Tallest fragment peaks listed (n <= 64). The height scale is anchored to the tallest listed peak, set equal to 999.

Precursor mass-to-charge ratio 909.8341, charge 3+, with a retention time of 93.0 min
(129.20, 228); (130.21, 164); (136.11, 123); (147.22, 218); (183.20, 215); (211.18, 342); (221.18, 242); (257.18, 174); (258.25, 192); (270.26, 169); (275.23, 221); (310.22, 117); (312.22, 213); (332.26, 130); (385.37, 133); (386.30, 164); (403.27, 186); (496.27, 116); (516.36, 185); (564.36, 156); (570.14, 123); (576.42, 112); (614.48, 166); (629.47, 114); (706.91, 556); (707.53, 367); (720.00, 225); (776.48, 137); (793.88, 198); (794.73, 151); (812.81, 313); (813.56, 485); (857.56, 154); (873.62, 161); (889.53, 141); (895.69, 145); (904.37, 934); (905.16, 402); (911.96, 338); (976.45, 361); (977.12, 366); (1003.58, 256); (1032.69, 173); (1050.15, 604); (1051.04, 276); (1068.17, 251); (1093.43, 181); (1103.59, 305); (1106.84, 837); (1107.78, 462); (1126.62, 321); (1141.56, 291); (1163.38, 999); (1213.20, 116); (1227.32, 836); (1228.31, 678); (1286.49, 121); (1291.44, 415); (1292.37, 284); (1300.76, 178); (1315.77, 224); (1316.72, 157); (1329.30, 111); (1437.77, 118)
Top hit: RLPEVQGVFDRDPDTLLFLLQQK (99%)
Chemical formula: C124H199N33O36 | Calculated monoisotopic mass: 2726.4755 Da | Matched intensity: 46% | Backbone bonds with an ion: 13 of 22 | From protein: Nuclear receptor-binding factor 2 (Nrbf2, Q8VCQ3) | Location: 126-148 | Protein's organism: Mus musculus | Precursor neutral mass: 2726.480 Da
Peak labels:
1163.38 b20(2+)
1106.84 b19(2+)
1227.32 b21(2+)
1050.15 b18(2+)
706.91 b12(2+)
1291.44 b22(2+)
976.45 b17(2+)
812.81 b14(2+)
1103.59 y9
1141.56 b10
129.20 a1 or y1-H2O
1315.77 y11
275.23 y2
147.22 y1
793.88 y13(2+)
403.27 y3
516.36 y4
257.18 y2-H2O
270.26 b2
386.30 y3-NH3
1316.72 y11 M+1
889.53 y7
776.48 y6
1286.49 y22(2+)
496.27 b4
629.47 y5

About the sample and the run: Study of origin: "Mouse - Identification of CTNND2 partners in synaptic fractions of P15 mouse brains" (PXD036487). Sample origin: Mus musculus. Conditions of this sample: strain: Swiss; material: brain synaptic membrane fraction; time: postnatal day 15. Protein cleavage by trypsin. How were the spectra acquired? On Orbitrap Fusion, using HCD. Expect fragment mass errors of up to 0.5 m/z.